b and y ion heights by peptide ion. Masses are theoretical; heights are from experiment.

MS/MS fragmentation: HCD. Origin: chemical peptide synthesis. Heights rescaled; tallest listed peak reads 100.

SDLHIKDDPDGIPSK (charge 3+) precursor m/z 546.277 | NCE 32
```
147.113 18 y1
166.102 1 y3^2+
203.066 16 b2
234.145 13 y2
316.150 2 b3
331.198 100 y3
347.698 1 b6^2+
357.195 79 y7^2+
405.211 8 b7^2+
414.709 2 y8^2+
444.282 3 y4
453.209 30 b4
462.725 71 b8^2+
501.303 25 y5
511.251 6 b9^2+
536.269 10 y10^2+
566.293 21 b5
568.765 12 b10^2+
592.812 17 y11^2+
597.275 20 b11^2+
616.330 24 y6
653.817 12 b12^2+
661.341 24 y12^2+
694.388 2 b6
702.344 1 b13^2+
713.383 57 y7
717.883 6 y13^2+
745.860 2 b14^2+
775.396 2 y14^2+
809.415 8 b7
828.410 4 y8
924.442 29 b8
943.437 7 y9
1021.495 1 b9
1071.532 4 y10
1184.616 2 y11
1193.543 7 b11
1306.627 4 b12
```

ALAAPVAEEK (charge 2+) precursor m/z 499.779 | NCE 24
```
147.113 1 y1
185.128 51 b2
256.166 47 b3
276.155 2 y2
327.203 18 b4
336.682 20 y6^2+
372.200 4 y7^2+
405.198 1 y3
407.719 1 y8^2+
424.255 1 b5
464.261 4 y9^2+
476.235 3 y4
523.324 1 b6
575.304 1 y5
594.361 1 b7
672.356 86 y6
723.404 1 b8
743.393 29 y7
814.430 100 y8
852.446 1 b9
927.515 1 y9
```

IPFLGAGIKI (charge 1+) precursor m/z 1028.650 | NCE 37
```
211.144 58 b2
260.197 54 y2
358.213 100 b3
430.302 9 y4
471.297 13 b4
501.340 13 y5
528.318 9 b5
558.361 20 y6
599.355 11 b6
656.377 36 b7
671.445 13 y7
769.461 7 b8
818.513 8 y8
915.566 25 y9
```